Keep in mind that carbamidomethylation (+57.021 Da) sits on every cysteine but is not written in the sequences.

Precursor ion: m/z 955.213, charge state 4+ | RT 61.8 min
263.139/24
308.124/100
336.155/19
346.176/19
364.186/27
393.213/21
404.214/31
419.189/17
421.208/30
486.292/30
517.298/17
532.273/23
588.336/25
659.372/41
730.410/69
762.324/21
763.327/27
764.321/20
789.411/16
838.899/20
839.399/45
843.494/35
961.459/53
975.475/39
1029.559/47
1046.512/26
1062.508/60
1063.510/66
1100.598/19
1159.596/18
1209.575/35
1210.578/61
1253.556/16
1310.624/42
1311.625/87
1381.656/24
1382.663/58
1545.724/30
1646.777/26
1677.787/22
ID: SGYIPVISSVAADEFGQAHNINADTCAGELAAALGAEK
Posterior probability: 0.90
PTMs: only the fixed ones | Formula: C164H257N45O58S | Intensity explained: 31% | Backbone bonds with an ion: 10 of 37 | From protein: Acetylglutamate kinase (argB, P73326) | Location: 168-205 | Taxon: Synechocystis sp. | Measured neutral mass: 3816.823 Da
Fragment assignments:
308.124 b3
730.410 b7
1029.559 y11
659.372 y7
843.494 y9
404.214 y4
421.208 b4
588.336 y6
393.213 a4
1100.598 y12
517.298 y5
Probably co-isolated: YVTYATFTGDASVLEDR (2+), giving b2 263.139, b3 364.186, y3 419.189, y4 532.273, y7 789.411, y9 961.459, y10 1062.508, y11 1209.575, y12 1310.624, y13 1381.656

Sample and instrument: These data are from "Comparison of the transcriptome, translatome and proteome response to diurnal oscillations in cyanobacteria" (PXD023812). Sample from Synechocystis sp. PCC 6803 substr. GT-I. Experimental condition: strain: PCC 6803 substrain GT-I; material: cells; medium: BG-11; setting: turbidostat photobioreactor, artificial day-night light regime, 7% CO2. The protein sample was treated with trypsin for digestion. Instrument: Q Exactive HF; fragmentation: HCD.